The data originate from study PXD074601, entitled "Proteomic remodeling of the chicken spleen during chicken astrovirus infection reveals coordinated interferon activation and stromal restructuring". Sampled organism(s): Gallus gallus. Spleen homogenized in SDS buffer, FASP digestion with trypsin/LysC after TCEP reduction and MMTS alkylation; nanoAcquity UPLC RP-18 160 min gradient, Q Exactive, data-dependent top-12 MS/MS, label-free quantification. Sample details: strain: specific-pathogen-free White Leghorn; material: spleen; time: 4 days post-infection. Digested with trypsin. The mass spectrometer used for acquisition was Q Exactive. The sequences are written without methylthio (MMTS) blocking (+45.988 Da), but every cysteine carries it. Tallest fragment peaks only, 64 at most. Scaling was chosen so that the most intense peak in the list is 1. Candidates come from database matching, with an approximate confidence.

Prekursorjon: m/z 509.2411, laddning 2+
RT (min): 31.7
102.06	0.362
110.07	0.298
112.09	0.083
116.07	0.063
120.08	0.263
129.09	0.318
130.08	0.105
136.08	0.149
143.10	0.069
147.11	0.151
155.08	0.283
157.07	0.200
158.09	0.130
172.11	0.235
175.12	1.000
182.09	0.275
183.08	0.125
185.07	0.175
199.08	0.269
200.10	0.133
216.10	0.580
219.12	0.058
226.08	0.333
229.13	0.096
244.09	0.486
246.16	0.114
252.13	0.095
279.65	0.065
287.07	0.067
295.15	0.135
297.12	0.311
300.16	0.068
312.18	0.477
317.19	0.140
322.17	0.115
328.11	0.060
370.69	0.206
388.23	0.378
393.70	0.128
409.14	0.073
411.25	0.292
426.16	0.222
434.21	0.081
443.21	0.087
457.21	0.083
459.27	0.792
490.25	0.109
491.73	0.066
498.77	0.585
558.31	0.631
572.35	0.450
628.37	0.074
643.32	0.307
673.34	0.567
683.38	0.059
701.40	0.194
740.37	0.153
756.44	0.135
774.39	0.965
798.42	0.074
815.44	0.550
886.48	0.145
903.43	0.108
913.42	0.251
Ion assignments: 175.12 (y1 +R); 312.18 (y2 +H); 411.25 (y3 +V); 558.31 (y4 +F); 673.34 (y5 +D); 774.39 (y6 +T); 903.43 (y7 +E); 244.09 (b2 +NE); 158.09 (y1-NH3); 295.15 (y2-NH3); 226.08 (b2-H2O); 328.11 (b3-NH3); 216.10 (a2); 102.06 (immonium E); 110.07 (immonium H); 112.09 (immonium R-NH3); 120.08 (immonium F)
Possible sequences: {"NETDFVHR": "99%"}
Modified residues: none
Molecular formula: C43H64N14O15
Protein: ATP-dependent 6-phosphofructokinase (PFKP, A0A8V0XHN0)
Likely also present: QANELAAAAR, charge 2, m/z 507.77; its peaks: 200.10 (b2); 317.19 (y3); 388.23 (y4); 459.27 (y5); 572.35 (y6); 701.40 (y7); 815.44 (y8); 886.48 (y9)